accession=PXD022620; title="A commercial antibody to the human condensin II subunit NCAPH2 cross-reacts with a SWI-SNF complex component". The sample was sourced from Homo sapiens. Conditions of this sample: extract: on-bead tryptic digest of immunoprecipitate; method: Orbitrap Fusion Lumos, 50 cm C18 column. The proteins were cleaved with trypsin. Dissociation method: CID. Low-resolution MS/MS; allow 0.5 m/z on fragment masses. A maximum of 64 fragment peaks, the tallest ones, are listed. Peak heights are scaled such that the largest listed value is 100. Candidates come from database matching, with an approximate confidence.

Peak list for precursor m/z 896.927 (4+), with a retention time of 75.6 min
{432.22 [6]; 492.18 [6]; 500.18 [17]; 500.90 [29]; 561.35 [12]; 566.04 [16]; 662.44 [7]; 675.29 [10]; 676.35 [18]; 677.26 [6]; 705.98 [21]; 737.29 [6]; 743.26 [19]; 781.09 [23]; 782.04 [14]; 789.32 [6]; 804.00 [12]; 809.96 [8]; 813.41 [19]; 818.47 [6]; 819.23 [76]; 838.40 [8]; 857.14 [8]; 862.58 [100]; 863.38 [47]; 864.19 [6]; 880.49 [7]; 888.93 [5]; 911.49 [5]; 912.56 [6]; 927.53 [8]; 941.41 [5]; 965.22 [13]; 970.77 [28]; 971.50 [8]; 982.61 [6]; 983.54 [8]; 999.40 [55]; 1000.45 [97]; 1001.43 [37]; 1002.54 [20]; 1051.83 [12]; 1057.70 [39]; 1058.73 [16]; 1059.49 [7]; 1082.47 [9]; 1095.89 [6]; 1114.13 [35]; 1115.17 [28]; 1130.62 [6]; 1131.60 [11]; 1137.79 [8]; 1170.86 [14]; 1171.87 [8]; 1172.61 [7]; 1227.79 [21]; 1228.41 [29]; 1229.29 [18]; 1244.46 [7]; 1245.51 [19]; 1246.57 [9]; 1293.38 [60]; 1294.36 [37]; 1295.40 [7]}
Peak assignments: y3 +EQR at 432.22; y4 +E at 561.35; y5 +N(deam) at 676.35; y6 +L at 789.32; y8 +PN at 1000.45; y8^2 at 500.90; y9 +M at 1131.60; y10 +N at 1245.51; b16^2 at 911.49; b18^2 +YE at 1057.70; b19^2 +I at 1114.13; b19^3 at 743.26; b20^2 +L at 1170.86; b20^3 at 781.09; b21^2 +N at 1227.79; b22^2 +M at 1293.38; b22^3 at 862.58; b25^3 +PNL at 970.77; b29^3 at 1137.79; y10-NH3 at 1228.41; b9-H2O at 999.40; y5+i at 677.26; y8+i at 1001.43; y10-NH3+i at 1229.29; y10+i at 1246.57
Match: ADAQQNKFNKDQQSAFYEILNMPNLN(deam)EEQR [moderate, 70%]; alternatively ADAQQNKFNKDQQSAFYEILNMPN(deam)LNEEQR [very low, 5%]